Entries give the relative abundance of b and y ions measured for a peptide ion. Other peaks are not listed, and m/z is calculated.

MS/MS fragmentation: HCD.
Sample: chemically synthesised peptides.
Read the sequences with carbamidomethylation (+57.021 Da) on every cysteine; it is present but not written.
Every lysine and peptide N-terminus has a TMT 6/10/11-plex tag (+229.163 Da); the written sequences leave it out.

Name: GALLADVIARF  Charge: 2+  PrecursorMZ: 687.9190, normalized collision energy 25
287.19 3 b1
322.19 2 y2
358.23 8 b2
393.22 1 y3
471.31 8 b3
506.31 2 y4
584.40 8 b4
605.38 100 y5
655.43 3 b5
720.40 3 y6
770.46 46 b6
791.44 4 y7
869.53 6 b7
904.53 3 y8
982.61 3 b8
1017.61 2 y9
1053.65 1 b9

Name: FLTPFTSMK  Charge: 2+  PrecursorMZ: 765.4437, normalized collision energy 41
376.28 33 y1
377.24 100 b1
490.32 66 b2
507.32 18 y2
591.37 44 b3
594.35 27 y3
695.40 23 y4
835.49 5 b5
842.46 9 y5
936.54 3 b6
939.52 57 y6
1023.57 3 b7
1040.56 11 y7
1153.65 4 y8
1154.61 3 b8

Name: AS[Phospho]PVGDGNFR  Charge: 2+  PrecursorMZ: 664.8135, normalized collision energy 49
175.12 89 y1
301.21 58 b1
322.19 17 y2
436.23 3 y3
468.21 2 b2
493.25 100 y4
608.28 3 y5
664.33 2 b4
665.30 6 y6
764.37 2 y7
861.42 9 y8

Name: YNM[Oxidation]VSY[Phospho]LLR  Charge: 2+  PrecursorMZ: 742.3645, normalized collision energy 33
175.12 100 y1
288.20 10 y2
393.23 41 b1
401.29 6 y3
507.28 21 b2
644.32 10 y4
654.31 11 b3
731.35 15 y5
753.38 22 b4
830.42 15 y6
840.41 8 b5
977.45 2 y7
1083.44 8 b6
1091.50 8 y8
1196.53 11 b7
1309.61 13 b8

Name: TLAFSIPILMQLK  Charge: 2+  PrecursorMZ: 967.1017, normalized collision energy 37
331.22 77 b1
376.28 46 y1
444.30 74 b2
489.36 29 y2
515.34 100 b3
617.42 18 y3
662.41 68 b4
748.46 24 y4
749.44 85 b5
861.54 15 y5
862.52 23 b6
959.58 2 b7
974.63 3 y6

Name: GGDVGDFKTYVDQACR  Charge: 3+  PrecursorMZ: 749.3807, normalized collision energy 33
175.12 17 y1
287.19 2 b1
335.15 3 y2
344.21 2 b2
406.19 3 y3
459.24 42 b3
534.25 74 y4
558.31 6 b4
615.33 4 b5
617.85 20 b8^2
649.27 6 y5
668.37 11 b9^2
685.36 5 y9^2
730.36 60 b6
748.34 6 y6
758.89 100 y10^2
799.43 12 b11^2
816.41 3 y11^2
844.92 5 y12^2
856.95 72 b12^2
894.45 25 y13^2
911.40 3 y7
920.98 10 b13^2
956.50 7 b14^2
980.48 1 y15^2
1012.45 6 y8
1036.51 10 b15^2

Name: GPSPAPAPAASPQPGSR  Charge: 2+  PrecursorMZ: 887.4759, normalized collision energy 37
175.12 28 y1
262.15 3 y2
287.19 82 b1
319.17 3 y3
384.24 12 b2
400.21 7 y8^2
416.23 53 y4
471.28 97 b3
484.25 16 y10^2
519.77 2 y11^2
544.28 3 y5
603.81 1 y13^2
639.37 100 b5
641.34 37 y6
652.34 5 y14^2
695.86 1 y15^2
728.37 19 y7
736.42 5 b6
744.38 5 y16^2
799.41 14 y8
807.46 58 b7
870.44 7 y9
967.50 57 y10
975.55 14 b9
1038.53 11 y11
1046.58 18 b10
1133.62 26 b11
1135.59 97 y12
1206.62 14 y13
1303.68 58 y14
1358.73 15 b13
1390.71 8 y15
1487.76 22 y16
1599.83 8 b16

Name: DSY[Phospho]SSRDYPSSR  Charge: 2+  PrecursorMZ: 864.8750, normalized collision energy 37
175.12 23 y1
262.15 6 y2
345.20 29 b1
432.23 6 b2
446.24 23 y4
560.73 6 b7^2
609.30 100 y5
692.78 33 y11^2
724.33 12 y6
777.82 10 b11^2
849.32 4 b5
1005.42 5 b6
1120.45 31 b7
1384.55 5 y11

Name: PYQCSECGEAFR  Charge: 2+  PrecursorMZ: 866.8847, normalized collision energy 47
175.12 100 y1
322.19 15 y2
327.22 5 b1
393.22 42 y3
490.29 47 b2
522.27 4 y4
579.29 10 y5
618.34 35 b3
739.32 14 y6
778.38 17 b4
865.41 9 b5
868.36 3 y7
955.39 4 y8
994.45 8 b6
1115.42 3 y9
1154.48 2 b7
1211.50 2 b8
1243.48 2 y10
1340.54 2 b9

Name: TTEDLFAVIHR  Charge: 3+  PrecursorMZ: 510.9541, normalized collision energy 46
156.59 1 y2^2
175.12 35 y1
213.13 1 y3^2
312.18 11 y2
331.22 9 b1
425.26 15 y3
432.27 9 b2
524.33 13 y4
561.31 15 b3
595.37 21 y5
676.34 100 b4
742.44 6 y6
789.42 13 b5
936.49 2 b6

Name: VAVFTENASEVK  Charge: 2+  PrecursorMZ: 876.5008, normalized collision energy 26
329.24 2 b1
376.28 2 y1
400.28 2 b2
475.34 1 y2
499.34 2 b3
604.39 1 y3
646.41 1 b4
691.42 1 y4
747.46 1 b5
762.46 1 y5
876.50 100 y6
990.55 1 b7
1005.54 1 y7
1061.58 1 b8
1106.59 1 y8
1148.61 1 b9
1253.66 1 y9
1277.66 1 b10
1352.73 1 y10
1376.73 1 b11
1423.76 1 y11

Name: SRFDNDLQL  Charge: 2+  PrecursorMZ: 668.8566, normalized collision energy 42
132.10 6 y1
260.16 2 y2
317.20 3 b1
368.20 45 b4^2
425.22 9 b5^2
473.30 2 b2
482.74 100 b6^2
539.28 6 b7^2
735.40 6 b4
849.44 3 b5
964.47 18 b6
1077.55 1 b7

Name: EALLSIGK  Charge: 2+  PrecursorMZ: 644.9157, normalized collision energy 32
359.21 60 b1
376.28 23 y1
430.25 60 b2
433.30 73 y2
543.33 97 b3
546.38 35 y3
633.41 100 y4
656.42 74 b4
743.45 48 b5
746.50 68 y5
856.53 22 b6
859.58 35 y6
913.56 15 b7
930.62 49 y7

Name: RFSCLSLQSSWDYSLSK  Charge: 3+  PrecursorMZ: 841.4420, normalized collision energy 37
376.28 100 y1
386.27 12 b1
390.70 15 b4^2
447.25 10 b5^2
463.31 81 y2
490.76 39 b6^2
547.30 18 b7^2
576.39 33 y3
611.33 31 b8^2
620.37 7 b3
654.85 11 b9^2
663.42 54 y4
698.37 5 b10^2
780.40 8 b4
826.49 32 y5
848.92 13 b12^2
893.49 8 b5
941.51 21 y6
980.52 21 b6
1093.60 20 b7
1127.59 6 y7
1221.66 4 b8
1395.73 7 b10